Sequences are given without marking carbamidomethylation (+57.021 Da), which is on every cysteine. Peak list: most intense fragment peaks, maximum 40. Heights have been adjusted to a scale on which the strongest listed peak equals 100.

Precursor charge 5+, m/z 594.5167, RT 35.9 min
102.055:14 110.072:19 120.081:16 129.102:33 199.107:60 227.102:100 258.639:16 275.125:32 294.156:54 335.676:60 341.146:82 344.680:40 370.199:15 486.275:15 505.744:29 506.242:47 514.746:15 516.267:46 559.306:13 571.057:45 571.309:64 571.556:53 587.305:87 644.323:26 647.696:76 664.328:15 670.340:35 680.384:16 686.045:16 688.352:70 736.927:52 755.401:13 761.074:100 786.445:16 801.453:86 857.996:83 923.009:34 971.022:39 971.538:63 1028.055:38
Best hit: HHLGAATPENPEIELLRLELAEMKEK (highly likely)
Modified residues: none | Monoisotopic mass: 2967.5488 Da | Share of listed intensity explained: 79% | Backbone bonds with an ion: 11 of 25 | Protein: c-Myc-binding protein (MYCBP, Q99417) | Measured neutral mass: 2967.547 Da | Residues the ladder does not order: L3-A5, P8-E9, P11-E12, L16-A21, E22-K26
Peak annotations:
- Imm-E, 102.055
- Imm-H, 110.072
- y1-H2O, 129.102
- internal TP, 199.107
- internal PE, 227.102
- b5^2, 258.639
- b2, 275.125
- b6^2, 294.156
- b7-H2O^2, 335.676
- internal PEN, 341.146
- b7^2, 344.680
- b3-H2O, 370.199
- b10-H2O^2, 505.744
- b10-NH3^2, 506.242
- b10^2, 514.746
- b5, 516.267
- a6, 559.306
- b6, 587.305
- y16^3, 647.696
- y5, 664.328
- b7-H2O, 670.340
- y11^2, 680.384
- b7, 688.352
- y12^2, 736.927
- y19^3, 761.074
- y13^2, 801.453
- y14^2, 857.996
- y16^2, 971.022
- y17^2, 1028.055

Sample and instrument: The sample was obtained from Homo sapiens. Sample conditions: strain: HEK293; material: cells; extract: anti-FLAG immunoprecipitate; treatment: siRNA targeting FIH. The digest was prepared with trypsin. Precursors were fragmented using HCD.